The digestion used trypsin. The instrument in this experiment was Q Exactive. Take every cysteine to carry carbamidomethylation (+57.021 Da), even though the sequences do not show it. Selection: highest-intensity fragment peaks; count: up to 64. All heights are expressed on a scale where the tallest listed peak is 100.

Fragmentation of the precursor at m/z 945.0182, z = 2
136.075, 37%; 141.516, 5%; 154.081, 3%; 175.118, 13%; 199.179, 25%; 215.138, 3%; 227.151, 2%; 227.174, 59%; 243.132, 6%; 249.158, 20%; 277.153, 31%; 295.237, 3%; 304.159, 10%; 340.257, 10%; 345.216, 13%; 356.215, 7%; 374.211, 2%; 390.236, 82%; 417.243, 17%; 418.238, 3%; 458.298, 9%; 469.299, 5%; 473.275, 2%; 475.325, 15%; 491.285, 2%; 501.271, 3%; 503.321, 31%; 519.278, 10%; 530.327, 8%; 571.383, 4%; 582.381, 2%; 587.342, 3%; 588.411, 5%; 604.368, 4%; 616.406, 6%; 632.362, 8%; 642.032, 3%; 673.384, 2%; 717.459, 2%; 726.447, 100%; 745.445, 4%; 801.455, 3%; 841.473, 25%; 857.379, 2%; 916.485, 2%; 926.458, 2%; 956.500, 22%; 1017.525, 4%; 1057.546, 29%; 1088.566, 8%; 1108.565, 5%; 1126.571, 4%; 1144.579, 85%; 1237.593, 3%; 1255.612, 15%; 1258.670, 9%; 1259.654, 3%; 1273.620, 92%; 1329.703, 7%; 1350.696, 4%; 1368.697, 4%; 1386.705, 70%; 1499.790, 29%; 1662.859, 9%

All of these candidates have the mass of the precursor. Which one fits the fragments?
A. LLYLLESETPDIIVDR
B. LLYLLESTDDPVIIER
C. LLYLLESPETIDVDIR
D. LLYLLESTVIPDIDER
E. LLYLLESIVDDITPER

Result: B, LLYLLESTDDPVIIER. Totals of matched b and y ions: 12 for A, 18 for B, 12 for C, 14 for D and 13 for E.

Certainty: confident
Peak assignments:
  136.075 immonium Y
  175.118 y1
  199.179 a2
  215.138 internal-LE-CO
  227.174 b2
  243.132 internal-LE
  249.158 internal-LY-CO
  277.153 internal-LY
  304.159 y2
  356.215 internal-LLE
  390.236 b3
  417.243 y3
  475.325 a4
  503.321 b4
  519.278 internal-YLLE
  530.327 y4
  588.411 a5
  616.406 b5
  726.447 y6
  745.445 b6
  841.473 y7
  956.500 y8
  1057.546 y9
  1126.571 y10-H2O
  1144.579 y10
  1255.612 y11-H2O
  1273.620 y11
  1368.697 y12-H2O
  1386.705 y12
  1499.790 y13
  1662.859 y14